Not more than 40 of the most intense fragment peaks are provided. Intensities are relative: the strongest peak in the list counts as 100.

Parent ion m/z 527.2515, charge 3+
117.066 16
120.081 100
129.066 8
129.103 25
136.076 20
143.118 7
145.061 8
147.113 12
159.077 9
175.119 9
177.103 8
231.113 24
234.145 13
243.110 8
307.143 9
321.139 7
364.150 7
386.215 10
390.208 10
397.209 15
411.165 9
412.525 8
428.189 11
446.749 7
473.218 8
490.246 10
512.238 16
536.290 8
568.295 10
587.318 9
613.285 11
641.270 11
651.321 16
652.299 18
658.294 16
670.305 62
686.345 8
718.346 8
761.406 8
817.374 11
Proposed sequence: SGNE[Carbamidomethyl]NELKDM[Oxidation]ITR, 0.60; or [Carbamidomethyl]-SGNENELKDM[Oxidation]ITR, 0.10; or something unlisted, 0.30
Positional isomers that this scan does not fully resolve.
Neutral mass: 1578.733 Da
Interpreted peaks for the first candidate: 117.066 (a2+) | 145.061 (b2+) | 175.119 (y1+) | 231.113 (a3+) | 390.208 (y6++) | 446.749 (y7++) | 536.290 (y4+) | 568.295 (y9++) | 587.318 (y5-CH4SO+) | 651.321 (y5+) | 686.345 (y11-CH4SO++) | 718.346 (y11++) | 761.406 (y6-H2O+)

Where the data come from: Taxon: Danio rerio. Sample conditions: material: gastrointestinal tract. Proteins were subjected to digestion with trypsin. Spectra were recorded on Q Exactive HF using HCD fragmentation.